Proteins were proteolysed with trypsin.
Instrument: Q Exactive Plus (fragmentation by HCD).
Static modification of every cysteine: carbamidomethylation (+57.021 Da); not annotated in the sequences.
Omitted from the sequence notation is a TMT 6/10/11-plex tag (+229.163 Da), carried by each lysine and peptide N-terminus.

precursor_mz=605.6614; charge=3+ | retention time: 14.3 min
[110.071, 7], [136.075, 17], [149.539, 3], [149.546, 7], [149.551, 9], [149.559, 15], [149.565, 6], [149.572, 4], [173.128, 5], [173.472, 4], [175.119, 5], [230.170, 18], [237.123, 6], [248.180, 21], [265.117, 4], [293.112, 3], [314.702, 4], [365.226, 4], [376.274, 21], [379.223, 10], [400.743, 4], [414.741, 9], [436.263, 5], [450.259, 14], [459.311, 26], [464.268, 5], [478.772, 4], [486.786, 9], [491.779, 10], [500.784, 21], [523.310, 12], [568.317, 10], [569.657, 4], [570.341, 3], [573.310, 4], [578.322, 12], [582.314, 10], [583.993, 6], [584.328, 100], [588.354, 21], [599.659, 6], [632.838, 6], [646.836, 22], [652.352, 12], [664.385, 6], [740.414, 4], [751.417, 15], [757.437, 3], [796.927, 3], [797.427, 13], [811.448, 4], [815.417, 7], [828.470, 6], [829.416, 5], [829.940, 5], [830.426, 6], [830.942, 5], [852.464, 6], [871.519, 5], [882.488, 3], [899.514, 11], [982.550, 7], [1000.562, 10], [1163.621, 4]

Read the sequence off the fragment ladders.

Precursor: m/z 605.6614; charge: 3+; neutral mass: 1813.962 Da.

Reading from the C-terminal end, the y series starts at water plus a proton (19.018):
y1 376.274: +357.256 = K(+229.16)
y2 523.310: +147.036 = M(+15.99)
y3 652.352: +129.042 = E
y4 815.417: +163.065 = Y
Remainder from the last y ion to MH+: 999.55 = a gap of unknown composition

b ions, from the N-terminus, starting at a proton (1.007):
b ion 757.437: +756.430 = a gap of unknown composition
b ion 828.470: +71.033 = A
b ion 899.514: +71.044 = A
b ion 1000.562: +101.048 = T
b ion 1163.621: +163.059 = Y
Step from the final b ion to the whole peptide (MH+ - H2O): 633.34 = a gap of unknown composition

Combined: (756.430 Da)AATYEM(ox)K. These steps give only the mass of each gap.

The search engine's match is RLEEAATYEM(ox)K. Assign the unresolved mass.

756.430: (tmt)-RLEE, 756.433 by calculation
Whole peptide: calculated 1813.965 Da, measured 1813.962.

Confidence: 99%
Fragment ions: 136.075: imm Y, 230.170: intact tag, 314.702: b3++, 376.274: y1, 379.223: b4++, 414.741: b5++, 450.259: b6++, 459.311: y2-CH4SO, 491.779: b7-H2O++, 500.784: b7++, 523.310: y2, 573.310: b8-H2O++, 582.314: b8++, 584.328: p-CH4SO+++, 588.354: y3-CH4SO, 599.659: p-H2O+++, 646.836: b9++, 652.352: y3, 740.414: b4-NH3, 751.417: y4-CH4SO, 757.437: b4, 811.448: b5-NH3, 815.417: y4, 828.470: b5, 852.464: y5-CH4SO, 871.519: a6, 882.488: b6-NH3, 899.514: b6, 982.550: b7-H2O, 1000.562: b7, 1163.621: b8